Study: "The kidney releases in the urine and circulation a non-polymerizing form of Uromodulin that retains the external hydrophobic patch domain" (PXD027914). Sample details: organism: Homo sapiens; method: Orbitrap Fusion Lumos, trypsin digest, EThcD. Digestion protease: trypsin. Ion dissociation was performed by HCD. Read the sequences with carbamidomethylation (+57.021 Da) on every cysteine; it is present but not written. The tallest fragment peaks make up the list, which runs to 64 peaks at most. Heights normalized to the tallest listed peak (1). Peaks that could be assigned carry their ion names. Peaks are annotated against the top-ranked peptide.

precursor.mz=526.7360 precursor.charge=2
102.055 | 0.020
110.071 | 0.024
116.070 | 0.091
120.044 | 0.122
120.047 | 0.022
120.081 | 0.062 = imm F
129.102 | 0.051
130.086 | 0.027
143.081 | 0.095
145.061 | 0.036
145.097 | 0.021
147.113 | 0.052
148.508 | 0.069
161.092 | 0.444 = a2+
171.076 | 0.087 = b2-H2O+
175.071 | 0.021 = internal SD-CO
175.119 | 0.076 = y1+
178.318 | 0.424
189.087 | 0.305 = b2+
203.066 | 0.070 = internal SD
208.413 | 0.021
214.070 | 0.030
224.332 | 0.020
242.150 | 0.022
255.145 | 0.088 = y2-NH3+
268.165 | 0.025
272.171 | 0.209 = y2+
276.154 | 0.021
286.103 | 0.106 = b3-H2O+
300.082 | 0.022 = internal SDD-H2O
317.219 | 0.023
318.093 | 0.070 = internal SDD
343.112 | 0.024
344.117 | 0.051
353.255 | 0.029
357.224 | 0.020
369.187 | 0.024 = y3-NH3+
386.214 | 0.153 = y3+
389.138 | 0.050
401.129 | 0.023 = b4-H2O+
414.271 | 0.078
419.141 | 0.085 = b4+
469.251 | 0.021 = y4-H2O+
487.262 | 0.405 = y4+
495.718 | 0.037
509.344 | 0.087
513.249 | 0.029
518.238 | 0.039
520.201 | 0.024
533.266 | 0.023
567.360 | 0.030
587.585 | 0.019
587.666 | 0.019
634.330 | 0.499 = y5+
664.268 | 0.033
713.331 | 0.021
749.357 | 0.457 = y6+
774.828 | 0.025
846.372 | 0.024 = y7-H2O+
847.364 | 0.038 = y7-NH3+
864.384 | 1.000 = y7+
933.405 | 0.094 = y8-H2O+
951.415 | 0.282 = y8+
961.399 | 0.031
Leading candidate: TSDDFTNPR
ID confidence: confident, 99%
Elemental formula: C43H65N13O18 | Monoisotopic mass: 1051.4571 Da | Mass error: +0.4 ppm | Share of listed intensity explained: 71% | Bond coverage: 8 of 8 | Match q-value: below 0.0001